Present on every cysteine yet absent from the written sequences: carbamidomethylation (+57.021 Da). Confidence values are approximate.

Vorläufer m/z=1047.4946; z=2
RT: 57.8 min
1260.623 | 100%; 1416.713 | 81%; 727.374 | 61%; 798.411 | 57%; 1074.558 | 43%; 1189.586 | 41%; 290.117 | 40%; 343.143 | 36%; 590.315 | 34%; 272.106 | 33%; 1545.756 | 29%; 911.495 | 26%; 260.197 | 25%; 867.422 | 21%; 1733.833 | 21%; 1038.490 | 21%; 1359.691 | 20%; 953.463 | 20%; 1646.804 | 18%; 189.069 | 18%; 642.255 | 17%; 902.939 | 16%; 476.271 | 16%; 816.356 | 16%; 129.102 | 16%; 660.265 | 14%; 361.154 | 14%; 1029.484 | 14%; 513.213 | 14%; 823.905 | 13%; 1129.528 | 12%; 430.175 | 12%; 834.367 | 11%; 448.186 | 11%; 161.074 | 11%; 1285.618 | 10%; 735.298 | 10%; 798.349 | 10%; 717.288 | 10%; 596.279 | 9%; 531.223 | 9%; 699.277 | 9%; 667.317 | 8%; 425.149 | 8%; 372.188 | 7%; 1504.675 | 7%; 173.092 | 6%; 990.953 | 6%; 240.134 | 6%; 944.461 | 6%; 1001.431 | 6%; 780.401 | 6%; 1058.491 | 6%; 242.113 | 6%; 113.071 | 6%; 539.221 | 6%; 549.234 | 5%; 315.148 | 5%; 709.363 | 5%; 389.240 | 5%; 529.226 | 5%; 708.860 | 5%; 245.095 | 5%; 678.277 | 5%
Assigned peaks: 260.197 [y2+]; 389.240 [y3+]; 476.271 [y4+]; 590.315 [y5+]; 727.374 [y6+]; 798.411 [y7+]; 911.495 [y8+]; 1074.558 [y9+]; 1189.586 [y10+]; 1260.623 [y11+]; 1359.691 [y12+]; 1416.713 [y13+]; 708.860 [y13++]; 1545.756 [y14+]; 1646.804 [y15+]; 823.905 [y15++]; 1733.833 [y16+]; 867.422 [y16++]; 902.939 [y17++]; 953.463 [y18++]; 189.069 [b2+]; 290.117 [b3+]; 361.154 [b4+]; 448.186 [b5+]; 549.234 [b6+]; 678.277 [b7+]; 735.298 [b8+]; 834.367 [b9+]; 1504.675 [b15+]; 709.363 [y6-H2O+]; 780.401 [y7-H2O+]; 944.461 [y18-H2O++]; 272.106 [b3-H2O+]; 343.143 [b4-H2O+]; 430.175 [b5-H2O+]; 531.223 [b6-H2O+]; 660.265 [b7-H2O+]; 717.288 [b8-H2O+]; 816.356 [b9-H2O+]; 161.074 [a2+]; 1038.490 [parent-H2O++]; 173.092 [int. TA]
Likeliest peptide: GMTASTEGVADYLAHNSEKL 0.99
Modified residues: none
Calculated monoisotopic mass: 2092.9735 Da
Share of listed intensity explained: 83%
Cleavages seen: 17 of 19
From protein: 26 kDa antigen (SMUL_0301, A0AA86DX45)
Protein's organism: Sulfurospirillum multivorans
Observed mass: 2092.975 Da
Residues the ladder does not order: G1-M2, K19-L20

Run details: Species listed for the study: Sulfurospirillum multivorans and Sulfurospirillum cavolei NBRC 109482. Conditions of this sample: material: cells; extract: crude extract, short SDS gel cleanup. The protein sample was treated with trypsin for digestion. Recorded with HCD fragmentation (instrument: Orbitrap Fusion).